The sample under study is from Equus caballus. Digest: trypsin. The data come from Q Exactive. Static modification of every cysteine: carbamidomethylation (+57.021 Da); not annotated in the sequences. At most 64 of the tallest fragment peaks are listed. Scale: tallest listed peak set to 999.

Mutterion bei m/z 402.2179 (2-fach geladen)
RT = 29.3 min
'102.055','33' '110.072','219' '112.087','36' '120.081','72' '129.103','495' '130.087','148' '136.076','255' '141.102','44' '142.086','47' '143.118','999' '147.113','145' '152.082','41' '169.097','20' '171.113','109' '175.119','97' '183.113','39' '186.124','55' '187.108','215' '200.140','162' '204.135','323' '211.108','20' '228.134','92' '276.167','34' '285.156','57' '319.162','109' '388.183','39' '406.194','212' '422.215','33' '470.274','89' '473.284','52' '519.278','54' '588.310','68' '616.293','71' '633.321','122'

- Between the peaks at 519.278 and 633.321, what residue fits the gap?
  The observed gap, 114.043, agrees with the residue mass of asparagine (N), 114.043.

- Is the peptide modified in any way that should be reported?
  No modification to report.

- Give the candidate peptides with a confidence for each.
  1. GINLSDGK: 99%

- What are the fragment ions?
  147.113: y1; 204.135: y2; 319.162: y3; 406.194: y4; 519.278: y5; 633.321: y6; 171.113: b2; 285.156: b3; 129.103: y1-H2O; 130.087: y1-NH3; 186.124: y2-H2O; 187.108: y2-NH3; 388.183: y4-H2O; 616.293: y6-NH3; 143.118: a2; 200.140: internal-IN-CO; 228.134: internal-IN

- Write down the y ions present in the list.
  y1, y2, y3, y4, y5 and y6.

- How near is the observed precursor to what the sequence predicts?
  Using the theoretical m/z of 402.2165, one obtains an error of +3.4 ppm.

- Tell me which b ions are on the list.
  b2 and b3.

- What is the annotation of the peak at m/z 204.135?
  m/z 204.135 is identified as y2, representing the last 2 residues (GK), charge 1+.